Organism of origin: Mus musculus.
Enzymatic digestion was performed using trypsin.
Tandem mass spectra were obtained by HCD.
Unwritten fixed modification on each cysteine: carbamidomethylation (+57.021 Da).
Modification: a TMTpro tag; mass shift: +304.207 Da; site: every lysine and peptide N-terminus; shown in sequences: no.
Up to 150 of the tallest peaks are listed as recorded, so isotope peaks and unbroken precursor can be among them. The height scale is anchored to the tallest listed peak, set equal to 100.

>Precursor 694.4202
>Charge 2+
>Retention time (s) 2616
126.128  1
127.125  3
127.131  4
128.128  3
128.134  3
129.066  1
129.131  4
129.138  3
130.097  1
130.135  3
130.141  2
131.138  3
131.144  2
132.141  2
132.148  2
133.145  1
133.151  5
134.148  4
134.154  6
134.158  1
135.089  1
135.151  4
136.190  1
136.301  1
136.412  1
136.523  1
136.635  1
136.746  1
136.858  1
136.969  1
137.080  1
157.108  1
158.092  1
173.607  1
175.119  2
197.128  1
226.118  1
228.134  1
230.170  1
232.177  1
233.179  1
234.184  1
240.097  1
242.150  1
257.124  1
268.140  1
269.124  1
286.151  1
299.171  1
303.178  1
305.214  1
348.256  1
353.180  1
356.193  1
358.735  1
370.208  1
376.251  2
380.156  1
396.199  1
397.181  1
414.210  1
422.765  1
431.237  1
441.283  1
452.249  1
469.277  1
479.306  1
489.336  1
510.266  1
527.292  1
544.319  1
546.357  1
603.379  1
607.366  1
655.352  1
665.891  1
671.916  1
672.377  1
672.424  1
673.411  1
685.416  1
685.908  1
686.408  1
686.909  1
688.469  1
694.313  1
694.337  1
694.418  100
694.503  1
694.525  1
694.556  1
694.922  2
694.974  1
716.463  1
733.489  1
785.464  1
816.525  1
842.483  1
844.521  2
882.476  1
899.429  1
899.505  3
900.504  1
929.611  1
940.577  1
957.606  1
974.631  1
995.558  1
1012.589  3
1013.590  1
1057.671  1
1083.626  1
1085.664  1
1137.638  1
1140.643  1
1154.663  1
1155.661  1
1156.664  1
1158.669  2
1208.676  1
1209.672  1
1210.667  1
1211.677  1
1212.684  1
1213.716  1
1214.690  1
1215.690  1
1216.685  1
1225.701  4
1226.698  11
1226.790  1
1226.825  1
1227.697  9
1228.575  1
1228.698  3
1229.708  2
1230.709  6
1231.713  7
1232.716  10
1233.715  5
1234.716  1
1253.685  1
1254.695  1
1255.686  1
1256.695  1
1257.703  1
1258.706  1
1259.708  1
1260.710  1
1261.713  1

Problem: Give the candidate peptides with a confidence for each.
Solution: ALGGLQLQQR
How sure: 0.99

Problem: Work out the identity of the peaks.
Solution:
  694.418 parent 2+
  134.154 reporter ion
  133.151 reporter ion
  135.151 reporter ion
  134.148 reporter ion
  129.131 reporter ion
  127.131 reporter ion
  1012.589 y9
  130.135 reporter ion
  127.125 reporter ion
  128.128 reporter ion
  128.134 reporter ion
  129.138 reporter ion
  899.505 y8
  131.138 reporter ion
  376.251 b1
  844.521 b6
  131.144 reporter ion
  130.141 reporter ion
  132.141 reporter ion
  132.148 reporter ion
  175.119 y1
  603.379 b4
  489.336 b2
  957.606 b7
  716.463 b5
  133.145 reporter ion
  1085.664 b8
  126.128 reporter ion
  286.151 y2-NH3
  685.908 parent-NH3 2+
  1213.716 b9
  348.256 a1
  546.357 b3
  842.483 y7
  685.416 parent-H2O 2+
  158.092 y1-NH3
  544.319 y4
  672.377 y5
  303.178 y2
  431.237 y3
  305.214 tag ion
  1013.590 y9 isotope
  688.469 a5
  785.464 y6
  527.292 y4-NH3
  414.210 y3-NH3
  882.476 y8-NH3
  816.525 a6
  929.611 a7
  686.909 parent-NH3 2+ 2nd isotope
  157.108 y1-H2O
  370.208 QLQ internal
  299.171 GLQ internal
  228.134 LGG internal
  995.558 y9-NH3
  686.408 parent-NH3 2+ isotope
  900.504 y8 isotope
  655.352 y5-NH3
  1057.671 a8
  134.158 reporter ion
  356.193 GGLQ internal
  940.577 b7-NH3